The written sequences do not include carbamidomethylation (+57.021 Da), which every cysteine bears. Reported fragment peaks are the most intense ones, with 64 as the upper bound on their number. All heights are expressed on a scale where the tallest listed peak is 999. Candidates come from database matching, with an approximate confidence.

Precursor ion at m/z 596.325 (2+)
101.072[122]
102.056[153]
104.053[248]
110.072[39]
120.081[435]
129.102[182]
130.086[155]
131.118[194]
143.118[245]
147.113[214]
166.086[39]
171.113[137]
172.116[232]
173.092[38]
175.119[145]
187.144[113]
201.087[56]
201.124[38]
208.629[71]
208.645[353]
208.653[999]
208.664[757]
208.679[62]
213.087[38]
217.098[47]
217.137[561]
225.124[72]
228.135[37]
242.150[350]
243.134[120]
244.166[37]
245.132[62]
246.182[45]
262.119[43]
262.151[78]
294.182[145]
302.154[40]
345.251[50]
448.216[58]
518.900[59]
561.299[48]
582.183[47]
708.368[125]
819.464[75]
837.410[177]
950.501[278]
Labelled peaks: 175.119 = y1+; 262.151 = y2+; 448.216 = y4+; 561.299 = y5+; 708.368 = y6+; 837.410 = y7+; 950.501 = y8+; 242.150 = b2+; 225.124 = b2-NH3+; 101.072 = imm Q; 102.056 = imm E; 120.081 = imm F
Leading candidate: IQIEFLGESR (confident, 99%)
Bond coverage: 7 of 9
Observed mass: 1190.635 Da

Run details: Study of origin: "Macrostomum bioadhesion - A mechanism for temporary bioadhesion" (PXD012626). The sample under study is from Macrostomum lignano. Footprint, tail tissue or PNA pull-down proteins reduced (DTT), alkylated (iodoacetamide), digested with trypsin, chymotrypsin, V8, LysC or LysN, ZipTip C18 cleanup; nano-HPLC C18 column coupled to Q Exactive. Experimental condition: strain: DV1; material: tail tissue; extract: deglycosylated. Digestion of the proteins employed trypsin. Setup: Q Exactive, HCD.